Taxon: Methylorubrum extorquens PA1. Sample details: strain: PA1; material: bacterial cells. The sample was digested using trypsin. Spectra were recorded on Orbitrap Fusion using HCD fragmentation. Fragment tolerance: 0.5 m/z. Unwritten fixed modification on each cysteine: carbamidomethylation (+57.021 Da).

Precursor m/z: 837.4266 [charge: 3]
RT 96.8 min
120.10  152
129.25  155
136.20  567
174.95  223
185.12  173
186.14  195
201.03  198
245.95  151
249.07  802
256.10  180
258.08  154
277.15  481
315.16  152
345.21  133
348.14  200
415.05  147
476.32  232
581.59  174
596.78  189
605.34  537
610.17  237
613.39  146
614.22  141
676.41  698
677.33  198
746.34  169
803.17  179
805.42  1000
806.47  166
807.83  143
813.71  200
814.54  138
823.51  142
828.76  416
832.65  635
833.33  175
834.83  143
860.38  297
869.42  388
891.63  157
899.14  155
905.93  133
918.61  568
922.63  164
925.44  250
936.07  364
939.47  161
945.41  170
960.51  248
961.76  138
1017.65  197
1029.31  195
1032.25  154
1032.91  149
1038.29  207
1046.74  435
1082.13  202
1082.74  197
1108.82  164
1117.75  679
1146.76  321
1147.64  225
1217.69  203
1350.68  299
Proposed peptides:
- YLAAELLEEKGFEVIEAETAER (prob. 99%)
Modifications: none; Explained intensity: 46%; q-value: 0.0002; Neutral mass: 2509.258 Da
Peak identities:
120.10  152 <imm. F>
129.25  155 <n/a>
136.20  567 <imm. Y>
174.95  223 <n/a>
185.12  173 <n/a>
186.14  195 <n/a>
201.03  198 <n/a>
245.95  151 <n/a>
249.07  802 <a2>
256.10  180 <n/a>
258.08  154 <n/a>
277.15  481 <b2>
315.16  152 <n/a>
345.21  133 <n/a>
348.14  200 <b3>
415.05  147 <n/a>
476.32  232 <y4>
581.59  174 <n/a>
596.78  189 <n/a>
605.34  537 <y5>
610.17  237 <n/a>
613.39  146 <n/a>
614.22  141 <n/a>
676.41  698 <y6>
677.33  198 <y6 13C>
746.34  169 <n/a>
803.17  179 <n/a>
805.42  1000 <y7>
806.47  166 <y7 13C>
807.83  143 <n/a>
813.71  200 <n/a>
814.54  138 <n/a>
823.51  142 <n/a>
828.76  416 <n/a>
832.65  635 <n/a>
833.33  175 <n/a>
834.83  143 <n/a>
860.38  297 <n/a>
869.42  388 <n/a>
891.63  157 <n/a>
899.14  155 <n/a>
905.93  133 <n/a>
918.61  568 <n/a>
922.63  164 <n/a>
925.44  250 <y16 2+>
936.07  364 <n/a>
939.47  161 <n/a>
945.41  170 <n/a>
960.51  248 <n/a>
961.76  138 <n/a>
1017.65  197 <y9>
1029.31  195 <n/a>
1032.25  154 <n/a>
1032.91  149 <n/a>
1038.29  207 <n/a>
1046.74  435 <y18 2+>
1082.13  202 <y19 2+>
1082.74  197 <n/a>
1108.82  164 <n/a>
1117.75  679 <y20 2+>
1146.76  321 <y10>
1147.64  225 <y10 13C>
1217.69  203 <b11>
1350.68  299 <y12>